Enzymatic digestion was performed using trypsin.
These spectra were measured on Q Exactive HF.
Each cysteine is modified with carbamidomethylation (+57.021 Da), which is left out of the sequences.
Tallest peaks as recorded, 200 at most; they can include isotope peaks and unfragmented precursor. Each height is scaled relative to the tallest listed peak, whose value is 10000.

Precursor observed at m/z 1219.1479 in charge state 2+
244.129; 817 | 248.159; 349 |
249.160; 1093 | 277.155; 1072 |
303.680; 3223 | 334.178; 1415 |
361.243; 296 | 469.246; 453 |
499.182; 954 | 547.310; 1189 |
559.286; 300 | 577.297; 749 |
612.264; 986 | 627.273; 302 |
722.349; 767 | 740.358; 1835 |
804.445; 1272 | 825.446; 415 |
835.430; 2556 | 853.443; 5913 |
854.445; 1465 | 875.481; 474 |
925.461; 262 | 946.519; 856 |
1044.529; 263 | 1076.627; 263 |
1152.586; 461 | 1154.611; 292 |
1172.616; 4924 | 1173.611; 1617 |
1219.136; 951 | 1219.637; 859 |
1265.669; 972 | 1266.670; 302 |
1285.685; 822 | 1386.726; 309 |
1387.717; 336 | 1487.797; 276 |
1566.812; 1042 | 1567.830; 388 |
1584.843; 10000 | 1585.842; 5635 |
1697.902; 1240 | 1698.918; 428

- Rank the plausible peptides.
  IYGYDKLPTTLPEAAGTVGELTK [confident]

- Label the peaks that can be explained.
  m/z 244.129: internal-DK
m/z 248.159: y2
m/z 249.160: a2
m/z 277.155: b2
m/z 334.178: b3
m/z 361.243: y3
m/z 499.182: internal-YGYD
m/z 547.310: y5
m/z 612.264: b5
m/z 722.349: b6-H2O
m/z 740.358: b6
m/z 804.445: y8
m/z 825.446: a7
m/z 835.430: b7-H2O
m/z 853.443: b7
m/z 854.445: b7 13C
m/z 875.481: y9
m/z 946.519: y10
m/z 1152.586: b10
m/z 1154.611: y12-H2O
m/z 1172.616: y12
m/z 1173.611: y12 13C
m/z 1219.136: precursor++
m/z 1219.637: precursor++ 13C
m/z 1265.669: b11
m/z 1266.670: b11 13C
m/z 1285.685: y13
m/z 1386.726: y14
m/z 1487.797: y15
m/z 1566.812: y16-H2O
m/z 1584.843: y16
m/z 1585.842: y16 13C
m/z 1697.902: y17
m/z 1698.918: y17 13C